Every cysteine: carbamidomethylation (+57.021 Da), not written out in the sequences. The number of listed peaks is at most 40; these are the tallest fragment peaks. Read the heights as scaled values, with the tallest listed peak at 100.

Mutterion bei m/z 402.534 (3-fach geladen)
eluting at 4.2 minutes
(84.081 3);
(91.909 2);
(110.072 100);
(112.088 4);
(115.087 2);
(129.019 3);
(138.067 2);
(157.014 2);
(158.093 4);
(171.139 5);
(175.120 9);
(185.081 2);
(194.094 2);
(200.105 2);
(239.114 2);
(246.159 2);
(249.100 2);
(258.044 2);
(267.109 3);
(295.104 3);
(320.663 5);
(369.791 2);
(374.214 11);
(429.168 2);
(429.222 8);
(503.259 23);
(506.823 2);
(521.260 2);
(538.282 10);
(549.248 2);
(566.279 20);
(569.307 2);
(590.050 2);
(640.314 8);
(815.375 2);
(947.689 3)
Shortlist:
1) RQGSHHEQAR (prob. 0.99)
Mods: none
Chemical formula: C47H76N22O16
Matched intensity: 82%
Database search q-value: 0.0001
Protein match: Filaggrin (FLG, P20930)
Species: Homo sapiens
Observed mass: 1204.580 Da
Annotation:
H immonium: 110.072
R-17 immonium: 112.088
y1-17: 158.093
y1: 175.120
int(QA): 200.105
int(HE-28): 239.114
y2: 246.159
int(HE-18): 249.100
int(HE): 267.109
y5^2: 320.663
y3: 374.214
b4: 429.222
y4: 503.259
a5: 538.282
b5-17: 549.248
b5: 566.279
y5: 640.314

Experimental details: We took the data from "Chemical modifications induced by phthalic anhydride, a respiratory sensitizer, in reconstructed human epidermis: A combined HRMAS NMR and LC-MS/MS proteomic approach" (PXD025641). Organism: Homo sapiens. Recorded for this sample: material: reconstructed human epidermis; treatment: phthalic anhydride (13C). Digestion: trypsin. Instrument for these spectra: Q Exactive HF.